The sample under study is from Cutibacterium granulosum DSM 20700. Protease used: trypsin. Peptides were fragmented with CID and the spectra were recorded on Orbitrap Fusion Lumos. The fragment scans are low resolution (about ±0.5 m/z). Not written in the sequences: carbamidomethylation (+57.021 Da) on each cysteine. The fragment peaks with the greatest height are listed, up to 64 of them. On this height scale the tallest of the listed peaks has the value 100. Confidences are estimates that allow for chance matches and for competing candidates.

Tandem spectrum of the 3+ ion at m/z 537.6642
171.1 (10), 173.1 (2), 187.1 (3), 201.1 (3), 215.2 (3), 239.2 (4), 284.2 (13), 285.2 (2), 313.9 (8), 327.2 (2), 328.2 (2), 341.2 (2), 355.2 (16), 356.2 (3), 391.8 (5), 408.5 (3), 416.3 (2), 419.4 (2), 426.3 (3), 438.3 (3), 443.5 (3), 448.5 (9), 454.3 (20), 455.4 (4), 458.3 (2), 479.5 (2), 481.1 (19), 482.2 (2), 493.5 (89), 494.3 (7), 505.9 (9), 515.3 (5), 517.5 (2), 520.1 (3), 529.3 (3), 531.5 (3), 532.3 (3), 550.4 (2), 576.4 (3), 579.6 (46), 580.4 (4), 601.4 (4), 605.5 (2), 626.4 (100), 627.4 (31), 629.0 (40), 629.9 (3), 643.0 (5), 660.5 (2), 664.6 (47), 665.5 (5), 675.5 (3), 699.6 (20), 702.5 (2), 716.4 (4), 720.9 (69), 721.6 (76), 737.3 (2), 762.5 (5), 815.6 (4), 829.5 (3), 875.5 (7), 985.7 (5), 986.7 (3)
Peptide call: AVLAVFDLRPAAIVR
Match confidence: 99%
PTMs: none
Chemical formula: C75H127N21O18
Mass error: +2.5 ppm
Explained intensity: 74%
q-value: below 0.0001
Organism: Cutibacterium granulosum
Precursor neutral mass: 1609.971 Da
Peak assignments: 171.1 b_2; 284.2 b_3; 313.9 y_6++; 327.2 a_4; 355.2 b_4; 356.2 b_4 iso1; 391.8 y_7++; 426.3 a_5; 448.5 y_8++; 454.3 b_5; 455.4 b_5 iso1; 458.3 y_4; 481.1 y_13+++; 493.5 b_9++; 505.9 y_9++; 529.3 y_5; 579.6 y_10++; 601.4 b_6; 626.4 y_6; 627.4 y_6 iso1; 629.0 y_11++; 664.6 y_12++; 716.4 b_7; 720.9 y_13++; 829.5 b_8; 985.7 b_9; 986.7 b_9 iso1